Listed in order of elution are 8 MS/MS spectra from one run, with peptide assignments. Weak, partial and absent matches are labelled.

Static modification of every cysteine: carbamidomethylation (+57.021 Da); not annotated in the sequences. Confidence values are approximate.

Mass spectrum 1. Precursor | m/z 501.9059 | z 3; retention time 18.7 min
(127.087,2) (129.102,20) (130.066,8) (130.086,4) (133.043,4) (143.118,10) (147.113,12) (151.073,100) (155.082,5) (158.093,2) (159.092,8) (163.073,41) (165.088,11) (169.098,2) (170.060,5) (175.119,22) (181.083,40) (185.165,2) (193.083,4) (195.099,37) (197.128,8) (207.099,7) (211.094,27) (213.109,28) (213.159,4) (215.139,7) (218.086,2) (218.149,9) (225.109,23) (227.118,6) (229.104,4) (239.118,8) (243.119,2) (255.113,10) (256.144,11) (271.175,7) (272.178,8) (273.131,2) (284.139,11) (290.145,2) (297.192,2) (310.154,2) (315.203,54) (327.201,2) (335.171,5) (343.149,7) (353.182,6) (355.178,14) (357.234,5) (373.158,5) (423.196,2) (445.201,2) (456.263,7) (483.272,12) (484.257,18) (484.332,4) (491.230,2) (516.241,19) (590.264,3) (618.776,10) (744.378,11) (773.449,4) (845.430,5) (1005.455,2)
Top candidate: AVPGSSCTPRPSCK (prob. 0.90)
Error: -0.7 ppm; Protein: Mucin-2 (Fcgbpl1, E9PVG8); Organism: Mus musculus
Peak identities: y1-H2O (129.102) | y1-NH3 (130.086) | immonium C(cam) (133.043) | a2 (143.118) | y1 (147.113) | y12+++ (445.201) | y4 (491.230) | y10++ (590.264) | y11++ (618.776) | y6 (744.378) | y7 (845.430) | y8 (1005.455)

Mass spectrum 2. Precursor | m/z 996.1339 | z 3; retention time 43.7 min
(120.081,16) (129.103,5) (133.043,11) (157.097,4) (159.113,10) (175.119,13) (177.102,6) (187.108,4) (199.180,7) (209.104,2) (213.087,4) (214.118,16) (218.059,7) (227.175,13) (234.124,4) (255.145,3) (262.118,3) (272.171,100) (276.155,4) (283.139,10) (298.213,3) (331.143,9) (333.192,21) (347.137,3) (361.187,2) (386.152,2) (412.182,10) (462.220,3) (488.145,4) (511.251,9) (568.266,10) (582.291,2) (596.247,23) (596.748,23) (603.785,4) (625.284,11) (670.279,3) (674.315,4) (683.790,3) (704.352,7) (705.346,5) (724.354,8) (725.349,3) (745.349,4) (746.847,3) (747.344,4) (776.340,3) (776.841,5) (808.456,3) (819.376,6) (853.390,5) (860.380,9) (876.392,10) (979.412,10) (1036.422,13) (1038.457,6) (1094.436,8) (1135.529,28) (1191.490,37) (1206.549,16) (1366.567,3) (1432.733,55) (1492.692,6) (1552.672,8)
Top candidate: M[+15.9949]PVSSCGCIFQDRLLAPGQEVYADEK (prob. 0.75) / MP[+15.9949]VSSCGCIFQDRLLAPGQEVYADEK (prob. 0.15)
Positional isomers that this scan does not fully resolve.
Protein: Mucin-2 (Fcgbpl1, E9PVG8); Organism: Mus musculus
Peak identities (best match): immonium F (120.081) | y1-H2O (129.103) | immonium C(cam) (133.043) | y2 (276.155) | int PGQ (283.139) | int LLA (298.213) | int GCI (331.143) | int PGQE (412.182) | y4 (462.220) | int PGQEV (511.251) | y10++ (568.266) | y11++ (603.785) | y5 (625.284) | int PGQEVY (674.315) | y6 (724.354) | y7 (853.390) | y9 (1038.457) | y10 (1135.529) | y11 (1206.549) | y13 (1432.733)

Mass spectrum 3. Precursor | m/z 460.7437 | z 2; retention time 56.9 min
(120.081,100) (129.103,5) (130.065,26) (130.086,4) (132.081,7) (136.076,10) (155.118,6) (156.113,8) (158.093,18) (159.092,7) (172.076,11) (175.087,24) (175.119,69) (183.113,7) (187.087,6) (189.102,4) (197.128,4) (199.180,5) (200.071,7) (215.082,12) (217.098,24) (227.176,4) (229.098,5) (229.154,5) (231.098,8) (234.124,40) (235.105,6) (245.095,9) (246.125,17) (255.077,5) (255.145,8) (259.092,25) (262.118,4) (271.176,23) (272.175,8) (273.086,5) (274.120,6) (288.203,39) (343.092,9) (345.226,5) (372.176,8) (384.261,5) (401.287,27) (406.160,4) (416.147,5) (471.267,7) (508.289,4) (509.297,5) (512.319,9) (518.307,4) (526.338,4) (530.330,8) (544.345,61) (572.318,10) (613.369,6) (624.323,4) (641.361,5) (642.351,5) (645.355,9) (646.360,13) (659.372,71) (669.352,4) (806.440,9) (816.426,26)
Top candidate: NFDE[+14.0157]ILR (prob. 0.80) / NFD[+14.0157]EILR (prob. 0.05)
Positional isomers that this scan does not fully resolve.
Peak identities (best match): immonium F (120.081) | y1-NH3 (158.093) | y1 (175.119) | int IL-CO (199.180) | int IL (227.176) | int DE[+14.0157]-CO (231.098) | a2 (234.124) | b2-NH3 (245.095) | int DE[+14.0157] (259.092) | b2 (262.118) | y2-NH3 (271.176) | y2 (288.203) | int DE[+14.0157]I (372.176) | y3-NH3 (384.261) | y3 (401.287) | int FDE[+14.0157] (406.160) | y4-H2O (526.338) | y4 (544.345) | y5-H2O (641.361) | y5-NH3 (642.351) | y5 (659.372) | y6 (806.440)

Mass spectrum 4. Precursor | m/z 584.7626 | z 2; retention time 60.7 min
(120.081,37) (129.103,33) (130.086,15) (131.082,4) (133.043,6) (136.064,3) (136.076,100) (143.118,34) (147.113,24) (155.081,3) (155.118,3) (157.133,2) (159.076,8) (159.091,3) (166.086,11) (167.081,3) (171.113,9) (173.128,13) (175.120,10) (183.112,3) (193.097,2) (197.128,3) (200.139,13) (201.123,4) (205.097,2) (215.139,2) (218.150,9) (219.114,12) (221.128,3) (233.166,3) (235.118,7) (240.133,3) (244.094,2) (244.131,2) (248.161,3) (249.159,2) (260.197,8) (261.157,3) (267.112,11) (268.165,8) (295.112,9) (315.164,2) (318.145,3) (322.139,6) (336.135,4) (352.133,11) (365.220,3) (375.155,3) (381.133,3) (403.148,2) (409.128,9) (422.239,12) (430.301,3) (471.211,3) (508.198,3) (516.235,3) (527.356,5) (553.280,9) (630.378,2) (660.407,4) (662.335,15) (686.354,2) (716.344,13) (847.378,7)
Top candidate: TGYMYMGFAK (prob. 0.99)
Error: +1.2 ppm; Protein: Protein-glutamine gamma-glutamyltransferase 4 (Tgm4, Q8BZH1); Organism: Mus musculus; Specificity: one end was not made by the enzyme
Peak identities: immonium F (120.081) | y1-H2O (129.103) | y1-NH3 (130.086) | a2 (131.082) | immonium Y (136.076) | y1 (147.113) | b2 (159.076) | y2-H2O (200.139) | y2-NH3 (201.123) | int GF (205.097) | y2 (218.150) | int FA (219.114) | int YM (295.112) | b3 (322.139) | int MGF (336.135) | int GYM (352.133) | y3 (365.220) | y4 (422.239) | y5 (553.280) | y6 (716.344) | y7 (847.378)

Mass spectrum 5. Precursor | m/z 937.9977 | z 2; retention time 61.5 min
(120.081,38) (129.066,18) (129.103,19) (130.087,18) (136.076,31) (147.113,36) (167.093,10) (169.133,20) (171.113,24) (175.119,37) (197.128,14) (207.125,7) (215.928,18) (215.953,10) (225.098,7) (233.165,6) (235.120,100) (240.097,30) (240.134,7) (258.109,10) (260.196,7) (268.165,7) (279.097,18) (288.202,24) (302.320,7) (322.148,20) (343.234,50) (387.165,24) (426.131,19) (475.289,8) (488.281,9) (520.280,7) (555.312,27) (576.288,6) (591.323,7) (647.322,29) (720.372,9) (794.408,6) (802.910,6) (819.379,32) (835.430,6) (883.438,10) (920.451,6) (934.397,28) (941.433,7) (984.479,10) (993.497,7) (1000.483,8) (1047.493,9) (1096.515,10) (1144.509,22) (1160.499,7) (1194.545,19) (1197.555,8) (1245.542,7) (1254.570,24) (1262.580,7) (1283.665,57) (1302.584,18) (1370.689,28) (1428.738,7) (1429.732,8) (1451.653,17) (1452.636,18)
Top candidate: VAVPHSPGLCTSLPDPVK selected as M+1 (prob. 0.90)
Protein: Endosome/lysosome-associated apoptosis and autophagy regulator 1 (Elapor1, A2AFS3); Organism: Mus musculus
Peak identities: y1-H2O (129.103) | y1-NH3 (130.087) | y1 (147.113) | b2 (171.113) | int AVP (268.165) | int PHS (322.148) | y3 (343.234) | y5 (555.312) | b6 (591.323) | y15++ (802.910) | y12 (1283.665) | y13 (1370.689)

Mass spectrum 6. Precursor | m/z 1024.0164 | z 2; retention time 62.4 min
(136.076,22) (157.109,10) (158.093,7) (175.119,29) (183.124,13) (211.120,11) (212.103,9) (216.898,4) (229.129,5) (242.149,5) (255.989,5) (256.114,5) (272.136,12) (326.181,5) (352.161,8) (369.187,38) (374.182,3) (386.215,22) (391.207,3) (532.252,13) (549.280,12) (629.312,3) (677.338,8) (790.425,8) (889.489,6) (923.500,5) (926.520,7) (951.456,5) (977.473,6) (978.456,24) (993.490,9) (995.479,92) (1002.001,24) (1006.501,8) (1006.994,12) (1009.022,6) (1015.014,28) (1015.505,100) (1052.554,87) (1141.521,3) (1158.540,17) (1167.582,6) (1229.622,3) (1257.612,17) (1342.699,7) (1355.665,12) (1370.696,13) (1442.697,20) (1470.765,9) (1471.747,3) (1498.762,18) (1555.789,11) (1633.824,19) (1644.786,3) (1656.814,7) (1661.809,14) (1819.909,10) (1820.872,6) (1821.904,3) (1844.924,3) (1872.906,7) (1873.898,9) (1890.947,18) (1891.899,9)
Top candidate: RAYTLSSTDYVLQYPNR (prob. 0.99)
Error: +0.6 ppm; Specificity: one end was not made by the enzyme
Peak identities: immonium Y (136.076) | y1-H2O (157.109) | y1-NH3 (158.093) | y1 (175.119) | b2-NH3 (211.120) | int PN (212.103) | int LQ (242.149) | y2-NH3 (272.136) | y3-NH3 (369.187) | b3-NH3 (374.182) | y3 (386.215) | b3 (391.207) | y4-NH3 (532.252) | y4 (549.280) | b11++ (629.312) | y5 (677.338) | y6 (790.425) | y7 (889.489) | b9-H2O (977.473) | b9-NH3 (978.456) | b9 (995.479) | precursor-H2O++ (1015.014) | precursor-NH3++ (1015.505) | y8 (1052.554) | b10-NH3 (1141.521) | b10 (1158.540) | y9 (1167.582) | a11 (1229.622) | b11 (1257.612) | a12 (1342.699) | y11 (1355.665) | b12 (1370.696) | y12 (1442.697) | a13 (1470.765) | b13 (1498.762) | y13 (1555.789) | a14 (1633.824) | b14-NH3 (1644.786) | y14 (1656.814) | b14 (1661.809) | y15 (1819.909) | a16 (1844.924) | b16 (1872.906) | y16-NH3 (1873.898) | y16 (1890.947)

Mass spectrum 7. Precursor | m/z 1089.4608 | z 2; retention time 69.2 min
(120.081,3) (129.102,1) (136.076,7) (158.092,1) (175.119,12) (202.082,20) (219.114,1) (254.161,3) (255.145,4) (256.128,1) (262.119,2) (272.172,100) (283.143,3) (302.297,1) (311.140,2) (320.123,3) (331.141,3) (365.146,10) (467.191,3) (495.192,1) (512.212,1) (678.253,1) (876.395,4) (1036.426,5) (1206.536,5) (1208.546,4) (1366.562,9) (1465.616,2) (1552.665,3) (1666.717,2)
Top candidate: SNYFNSVCGLCGNFNGDPR (prob. 0.99)
Error: +0.7 ppm; Protein: Mucin-2 (Fcgbpl1, E9PVG8); Organism: Mus musculus; Specificity: one end was not made by the enzyme
Peak identities: immonium F (120.081) | immonium Y (136.076) | y1-NH3 (158.092) | y1 (175.119) | b2 (202.082) | y2-H2O (254.161) | y2-NH3 (255.145) | int FN (262.119) | y2 (272.172) | int YF-CO (283.143) | int YF (311.140) | int CGL (331.141) | b3 (365.146) | b4-NH3 (495.192) | b4 (512.212) | y8 (876.395) | y9 (1036.426) | y11 (1206.536) | y12 (1366.562) | y14 (1552.665) | y15 (1666.717)

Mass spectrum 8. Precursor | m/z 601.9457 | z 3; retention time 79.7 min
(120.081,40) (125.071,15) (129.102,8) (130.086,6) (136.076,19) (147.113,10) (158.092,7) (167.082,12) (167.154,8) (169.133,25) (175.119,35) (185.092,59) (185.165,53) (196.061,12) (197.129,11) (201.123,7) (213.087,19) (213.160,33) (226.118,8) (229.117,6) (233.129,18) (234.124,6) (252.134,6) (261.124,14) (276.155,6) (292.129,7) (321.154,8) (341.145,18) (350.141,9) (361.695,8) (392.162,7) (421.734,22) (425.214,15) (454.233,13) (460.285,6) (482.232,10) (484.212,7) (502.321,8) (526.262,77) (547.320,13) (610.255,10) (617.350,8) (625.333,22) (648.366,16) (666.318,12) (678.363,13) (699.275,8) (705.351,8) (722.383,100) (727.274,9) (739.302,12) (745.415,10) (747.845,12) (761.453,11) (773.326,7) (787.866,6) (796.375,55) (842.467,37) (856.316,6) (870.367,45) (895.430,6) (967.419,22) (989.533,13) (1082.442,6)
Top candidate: DPPYMVELDPVTSYR and a sodium ion in place of a proton (+21.982 Da), position not fixed by the fragments (prob. 0.90)
Protein: Protein-glutamine gamma-glutamyltransferase 4 (Tgm4, Q8BZH1); Organism: Mus musculus
Peak identities: immonium Y (136.076) | y1-NH3 (158.092) | int PV-CO (169.133) | y1 (175.119) | a2 (185.092) | int PV (197.129) | int VT (201.123) | b2 (213.087) | int LD (229.117) | int PY-CO (233.129) | int PY (261.124) | b3-H2O (292.129) | y2-NH3 (321.154) | y6++ (361.695) | int PYM (392.162) | y3 (425.214) | y4 (526.262) | y5 (625.333) | y11++ (666.318) | y6-NH3 (705.351) | y6 (722.383) | y12++ (747.845) | y13-NH3++ (787.866) | y13++ (796.375) | b8 (967.419) | b9 (1082.442)

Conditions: Organism(s): Mus musculus. Conditions of this sample: material: prostate; treatment: untreated; time: 8 weeks. Proteolysis was carried out with trypsin. Setup: Q Exactive, HCD.